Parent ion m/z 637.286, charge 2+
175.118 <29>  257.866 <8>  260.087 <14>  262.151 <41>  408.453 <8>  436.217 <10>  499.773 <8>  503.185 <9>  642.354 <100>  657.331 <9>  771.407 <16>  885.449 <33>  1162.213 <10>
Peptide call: SGDENEPIQER
Confidence: very high
PTMs: none
Calculated monoisotopic mass: 1272.5582 Da
Protein: Palladin (PALLD, Q8WX93)
Position in protein: 1121-1131
Protein's organism: Homo sapiens
Neutral mass: 1272.557 Da
Termini: one end was not made by the enzyme
Residues the ladder does not order: S1-D3, P7-E10
What each peak is: y1 175.118, b3 260.087, y5 642.354, y6 771.407, y7 885.449

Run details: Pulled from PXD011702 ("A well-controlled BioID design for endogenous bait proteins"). The material is from Homo sapiens. Sample conditions: strain: HCT116; material: cells; treatment: doxorubicin and biotin; dose: doxorubicin 1 µM; biotin 50 µM; time: 24 h; medium: McCoy's 5A with dialyzed FBS; extract: streptavidin enrichment of biotinylated proteins. Proteolysis: trypsin. Spectra were acquired on Q Exactive. Fragment peaks have been charge-reduced to 1+ wherever their charge could be determined.